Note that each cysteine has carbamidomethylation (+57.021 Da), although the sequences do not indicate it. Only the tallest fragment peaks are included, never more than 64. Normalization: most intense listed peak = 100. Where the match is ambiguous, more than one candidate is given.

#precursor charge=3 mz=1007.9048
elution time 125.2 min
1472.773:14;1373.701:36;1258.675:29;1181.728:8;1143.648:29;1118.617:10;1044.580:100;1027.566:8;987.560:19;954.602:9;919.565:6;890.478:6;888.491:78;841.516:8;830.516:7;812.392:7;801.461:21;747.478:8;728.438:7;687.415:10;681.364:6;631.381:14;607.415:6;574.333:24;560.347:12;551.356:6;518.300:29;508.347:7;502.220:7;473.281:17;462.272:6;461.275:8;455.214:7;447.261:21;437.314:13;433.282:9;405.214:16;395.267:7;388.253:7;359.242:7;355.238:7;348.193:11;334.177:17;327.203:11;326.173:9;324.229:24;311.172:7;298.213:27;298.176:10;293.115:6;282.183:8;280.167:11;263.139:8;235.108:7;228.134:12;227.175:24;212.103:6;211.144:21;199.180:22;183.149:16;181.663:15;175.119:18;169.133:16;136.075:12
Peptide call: ILAYVAPILLGGPVTAVDDVGVSNITNALR
Certainty: very high
Chemical formula: C137H229N35O41
Monoisotopic mass: 3020.6910 Da
Error: +0.5 ppm
Backbone bonds with an ion: 22 of 29
Protein's organism: Mycobacterium tuberculosis
Observed mass: 3020.693 Da
Residues whose order the peaks leave open: L10-G12, P13-A16, A28-L29
What each peak is:
y1 175.119
y3 359.242
y4 473.281
y5 574.333
y6 687.415
y7 801.461
y8 888.491
y9 987.560
y10 1044.580
y11 1143.648
y12 1258.675
y13 1373.701
y14 1472.773
b2 227.175
b3 298.213
b4 461.275
b5 560.347
b6 631.381
b7 728.438
b8 841.516
b9 954.602
b12 1181.728
a2 199.180
a4 433.282
internal-PI-CO 183.149
internal-PI 211.144
internal-GGP 212.103
internal-NI 228.134
internal-AY 235.108
internal-YV 263.139
internal-PVT-H2O 280.167
internal-API 282.183
internal-PVT 298.176
internal-GGPV 311.172
internal-PIL 324.229
internal-AYV 334.177
internal-LAY 348.193
internal-APIL 395.267
internal-AYVA 405.214
internal-PILL 437.314
internal-LAYV 447.261
internal-PILLGG 551.356
imm(Y) 136.075

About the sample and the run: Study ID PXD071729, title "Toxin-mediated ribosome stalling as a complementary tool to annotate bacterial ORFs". The sample derives from Mycobacterium tuberculosis H37Rv. The protein sample was treated with trypsin for digestion. Instrument: Orbitrap Eclipse.